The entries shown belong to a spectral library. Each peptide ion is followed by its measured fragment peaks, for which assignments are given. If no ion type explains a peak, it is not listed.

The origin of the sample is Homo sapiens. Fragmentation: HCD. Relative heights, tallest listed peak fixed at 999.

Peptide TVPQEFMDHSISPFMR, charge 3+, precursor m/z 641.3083
101.072,119 "Imm-Q" | 110.072,202 "Imm-H" | 120.082,147 "Imm-F" | 173.130,999 "a2" |
175.120,184 "y1" | 185.093,56 "internal SP" | 201.124,414 "b2" | 226.120,207 "internal PQ" |
355.163,100 "internal PQE" | 550.283,124 "y4" | 574.601,121 "y14³⁺" | 637.315,229 "y5" |
748.843,77 "y12²⁺" | 750.403,104 "y6" | 804.356,83 "y13-NH3²⁺" | 837.434,178 "y7" |
861.397,141 "y14²⁺" | 974.491,92 "y8" | 1089.520,59 "y9"
ID confidence: 99%

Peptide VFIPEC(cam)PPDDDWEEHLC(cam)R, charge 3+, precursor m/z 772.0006
175.119,150 "y1" | 199.107,111 "internal PE-CO" | 219.149,454 "a2" | 227.103,269 "internal PE" |
247.144,699 "b2" | 335.149,51 "y2" | 387.132,417 "internal PEC(cam)" | 448.232,102 "y3" |
585.293,120 "y4" | 652.260,204 "y15³⁺" | 714.339,125 "y5" | 736.304,225 "y11²⁺" |
784.824,999 "y12²⁺" | 843.380,111 "y6" | 856.338,105 "y13-NH3²⁺" | 864.843,205 "y13²⁺" |
977.887,309 "y15²⁺" | 1029.459,122 "y7" | 1144.477,59 "y8" | 1259.501,91 "y9" |
1471.586,198 "y11" | 1568.634,333 "y12"
ID confidence: 99%

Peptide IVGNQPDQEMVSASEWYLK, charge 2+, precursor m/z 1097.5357
147.114,154 "y1" | 159.093,124 "Imm-W" | 172.073,180 "internal GN" | 185.166,422 "a2" |
213.162,305 "b2" | 243.111,103 "internal NQ" | 260.198,256 "y2" | 271.141,138 "internal VGN" |
300.132,289 "internal GNQ" | 341.149,216 "internal QPD" | 384.227,285 "b4" | 399.202,288 "internal VGNQ" |
423.263,335 "y3" | 470.190,201 "internal PDQE" | 495.259,286 "b5-NH3" | 512.285,560 "b5" |
601.233,152 "internal PDQEM" | 609.343,303 "b6" | 738.388,153 "y5" | 825.417,351 "y6" |
841.906,298 "y14²⁺" | 896.458,254 "y7" | 896.923,220 "y15-H2O²⁺" | 981.461,106 "b9" |
983.487,999 "y8" | 1082.558,440 "y9" | 1213.595,349 "y10" | 1342.653,293 "y11" |
1682.788,517 "y14"
ID confidence: 99%

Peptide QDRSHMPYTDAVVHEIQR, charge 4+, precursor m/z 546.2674
110.072,370 "Imm-H" | 136.076,206 "Imm-Y" | 175.120,443 "y1" | 233.129,532 "internal PY-CO" |
261.124,193 "internal PY" | 288.121,194 "internal TDA" | 312.647,564 "b5²⁺" | 341.688,352 "y5²⁺" |
362.175,91 "internal PYT" | 378.167,235 "b6²⁺" | 416.264,329 "y3" | 476.582,350 "y12³⁺" |
477.199,218 "internal PYTD" | 528.279,101 "y4-NH3" | 548.235,98 "internal PYTDA" | 584.312,262 "y10²⁺" |
596.290,180 "a5" | 616.264,252 "b10²⁺" | 624.287,999 "b5" | 651.784,262 "b11²⁺" |
665.847,204 "y11²⁺" | 682.365,907 "y5" | 714.374,342 "y12²⁺" | 727.336,243 "a6" |
755.321,315 "b6" | 781.433,512 "y6" | 880.499,166 "y7" | 951.542,89 "y8"
ID confidence: 99%